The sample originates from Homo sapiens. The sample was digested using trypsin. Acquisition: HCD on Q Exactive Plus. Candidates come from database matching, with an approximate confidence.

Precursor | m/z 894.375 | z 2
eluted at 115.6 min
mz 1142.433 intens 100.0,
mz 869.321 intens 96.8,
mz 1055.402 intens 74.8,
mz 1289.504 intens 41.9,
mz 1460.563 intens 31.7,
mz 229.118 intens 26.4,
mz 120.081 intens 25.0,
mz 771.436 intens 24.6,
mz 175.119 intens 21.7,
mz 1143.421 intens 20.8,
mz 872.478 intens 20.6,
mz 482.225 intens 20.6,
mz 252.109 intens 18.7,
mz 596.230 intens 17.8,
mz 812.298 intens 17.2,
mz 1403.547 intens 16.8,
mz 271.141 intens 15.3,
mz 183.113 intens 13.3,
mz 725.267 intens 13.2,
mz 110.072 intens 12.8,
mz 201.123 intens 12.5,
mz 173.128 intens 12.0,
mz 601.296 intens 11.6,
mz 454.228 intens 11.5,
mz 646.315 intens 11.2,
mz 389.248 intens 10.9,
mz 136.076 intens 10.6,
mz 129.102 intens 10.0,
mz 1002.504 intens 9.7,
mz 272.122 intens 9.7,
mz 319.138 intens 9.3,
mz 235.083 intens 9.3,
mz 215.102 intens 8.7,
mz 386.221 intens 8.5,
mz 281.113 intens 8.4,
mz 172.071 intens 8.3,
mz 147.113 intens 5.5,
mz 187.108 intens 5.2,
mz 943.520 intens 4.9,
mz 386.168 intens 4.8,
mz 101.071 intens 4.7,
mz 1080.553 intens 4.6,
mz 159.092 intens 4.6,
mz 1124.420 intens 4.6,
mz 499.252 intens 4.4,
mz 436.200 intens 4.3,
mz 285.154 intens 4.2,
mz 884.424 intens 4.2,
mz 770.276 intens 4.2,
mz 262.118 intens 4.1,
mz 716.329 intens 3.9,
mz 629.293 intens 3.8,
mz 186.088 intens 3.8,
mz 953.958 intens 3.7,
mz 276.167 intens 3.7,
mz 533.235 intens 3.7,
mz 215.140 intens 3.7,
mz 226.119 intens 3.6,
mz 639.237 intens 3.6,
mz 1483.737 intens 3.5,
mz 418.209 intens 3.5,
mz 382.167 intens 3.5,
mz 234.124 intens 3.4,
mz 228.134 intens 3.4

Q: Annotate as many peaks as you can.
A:
175.119	y1
276.167	y2
436.200	y3
596.230	y4
725.267	y5
812.298	y6
869.321	y7
1055.402	y8
1142.433	y9
1289.504	y10
1403.547	y11
1460.563	y12
229.118	b2
499.252	b5
646.315	b6
1124.420	y9-H2O
482.225	b5-NH3
629.293	b6-NH3
716.329	b7-NH3
201.123	a2
172.071	int(GN)
187.108	int(DV-CO)
215.102	int(DV)
234.124	int(NF-CO)
262.118	int(NF)
271.141	int(VGN)
272.122	int(DVG)
319.138	int(GNF)
386.168	int(DVGN)
418.209	int(VGNF)
120.081	imm F
159.092	imm W

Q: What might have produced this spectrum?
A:
#1 LDVGNFSWGSEC(+57.02)C(+57.02)TR (confidence 99%)

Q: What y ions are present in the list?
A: y1, y2, y3, y4, y5, y6, y7, y8, y9, y10, y11 and y12.

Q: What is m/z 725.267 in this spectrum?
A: At m/z 725.267 the ion is y5, which denotes the last 5 residues (ECCTR), charge 1+.

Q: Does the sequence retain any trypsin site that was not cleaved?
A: None present.